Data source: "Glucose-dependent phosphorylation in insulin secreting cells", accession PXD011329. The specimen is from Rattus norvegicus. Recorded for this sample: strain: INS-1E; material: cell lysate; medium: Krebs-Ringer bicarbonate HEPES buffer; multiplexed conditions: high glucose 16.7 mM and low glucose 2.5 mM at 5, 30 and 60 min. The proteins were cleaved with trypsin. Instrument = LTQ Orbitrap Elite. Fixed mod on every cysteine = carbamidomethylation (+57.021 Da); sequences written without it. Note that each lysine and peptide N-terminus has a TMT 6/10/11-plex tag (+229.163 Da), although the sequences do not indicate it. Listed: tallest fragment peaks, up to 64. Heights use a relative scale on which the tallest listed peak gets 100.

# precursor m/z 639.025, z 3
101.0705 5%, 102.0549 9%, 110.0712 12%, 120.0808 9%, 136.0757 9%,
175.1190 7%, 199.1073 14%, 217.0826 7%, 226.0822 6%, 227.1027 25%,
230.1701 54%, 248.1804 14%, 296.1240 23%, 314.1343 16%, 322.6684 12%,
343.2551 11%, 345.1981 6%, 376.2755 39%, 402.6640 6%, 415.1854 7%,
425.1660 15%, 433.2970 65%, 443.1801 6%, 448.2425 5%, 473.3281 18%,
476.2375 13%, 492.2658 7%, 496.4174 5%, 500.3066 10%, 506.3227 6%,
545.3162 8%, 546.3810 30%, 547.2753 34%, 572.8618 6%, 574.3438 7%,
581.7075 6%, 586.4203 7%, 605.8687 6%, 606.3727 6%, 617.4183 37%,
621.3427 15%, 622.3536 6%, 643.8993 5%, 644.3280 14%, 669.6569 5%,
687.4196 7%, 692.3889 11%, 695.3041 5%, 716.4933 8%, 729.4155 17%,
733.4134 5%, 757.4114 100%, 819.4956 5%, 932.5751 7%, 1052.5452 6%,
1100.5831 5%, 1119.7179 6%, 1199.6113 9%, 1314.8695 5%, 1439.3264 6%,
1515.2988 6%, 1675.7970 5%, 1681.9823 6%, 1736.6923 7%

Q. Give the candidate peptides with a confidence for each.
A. DMAPLPESEVALGK
P(correct): 99%
Not ruled out: n/a

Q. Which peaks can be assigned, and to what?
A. 102.0549 -> E immonium | 199.1073 -> int. PE-28 | 217.0826 -> int. ES | 227.1027 -> int. PE | 230.1701 -> whole tag | 296.1240 -> int. PES-18 | 314.1343 -> int. PES | 345.1981 -> b1 | 376.2755 -> y1 | 433.2970 -> y2 | 443.1801 -> int. PESE | 448.2425 -> a2 | 476.2375 -> b2 | 546.3810 -> y3 | 547.2753 -> b3 | 617.4183 -> y4 | 644.3280 -> b4 | 716.4933 -> y5 | 729.4155 -> a5 | 757.4114 -> b5